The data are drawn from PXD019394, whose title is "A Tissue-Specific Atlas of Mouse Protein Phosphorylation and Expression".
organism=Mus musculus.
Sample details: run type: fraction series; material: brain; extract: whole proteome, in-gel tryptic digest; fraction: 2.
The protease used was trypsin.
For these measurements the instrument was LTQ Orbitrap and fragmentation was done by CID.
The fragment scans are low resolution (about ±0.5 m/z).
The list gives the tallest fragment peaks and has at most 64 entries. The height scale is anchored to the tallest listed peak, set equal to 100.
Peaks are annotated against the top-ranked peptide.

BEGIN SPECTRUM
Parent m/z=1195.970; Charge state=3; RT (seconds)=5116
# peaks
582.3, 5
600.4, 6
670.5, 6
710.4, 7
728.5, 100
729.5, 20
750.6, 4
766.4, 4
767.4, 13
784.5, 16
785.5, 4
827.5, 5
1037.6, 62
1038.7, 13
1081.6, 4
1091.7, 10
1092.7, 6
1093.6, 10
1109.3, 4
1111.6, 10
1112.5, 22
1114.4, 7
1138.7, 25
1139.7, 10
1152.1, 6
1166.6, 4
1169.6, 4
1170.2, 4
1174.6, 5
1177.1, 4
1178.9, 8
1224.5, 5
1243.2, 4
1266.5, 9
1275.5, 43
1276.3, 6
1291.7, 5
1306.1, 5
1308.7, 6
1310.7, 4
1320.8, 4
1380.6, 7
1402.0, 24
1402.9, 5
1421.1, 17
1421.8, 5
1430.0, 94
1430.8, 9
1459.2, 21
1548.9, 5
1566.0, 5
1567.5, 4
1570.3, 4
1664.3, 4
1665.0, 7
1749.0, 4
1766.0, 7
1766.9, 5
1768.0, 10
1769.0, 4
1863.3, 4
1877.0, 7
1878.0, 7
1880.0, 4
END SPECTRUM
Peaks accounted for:
670.5  b(6)
728.5  y(7)
729.5  y(7) iso1
766.4  b(7)-H2O
767.4  b(7)-NH3
784.5  b(7)
785.5  b(7) iso1
827.5  y(8)
1037.6  y(10)
1038.7  y(10) iso1
1091.7  b(10)
1092.7  b(10) iso1
1138.7  y(11)
1139.7  y(11) iso1
1178.9  b(11)
1266.5  b(23)-H2O²⁺
1275.5  b(23)²⁺
1291.7  b(12)
1402.0  y(26)²⁺
1421.1  b(26)-H2O²⁺
1430.0  b(26)²⁺
1459.2  y(27)²⁺
1548.9  b(14)
1877.0  b(17)
1878.0  b(17) iso1
What it could be:
1. TLDNLINPPLSLQETQVTIEEVTPLVPPQSGDK (0.90)
Chemical formula: C158H261N39O55; Calculated mass: 3584.8825 Da; Bond coverage: 11 of 32; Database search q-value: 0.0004; Species: Mus musculus; Observed mass: 3584.888 Da; Order not fixed by the main ion series: T1-I6, P8-L10, Q13-E14, T15-V17, T18-V22, P24-L25, P27-K33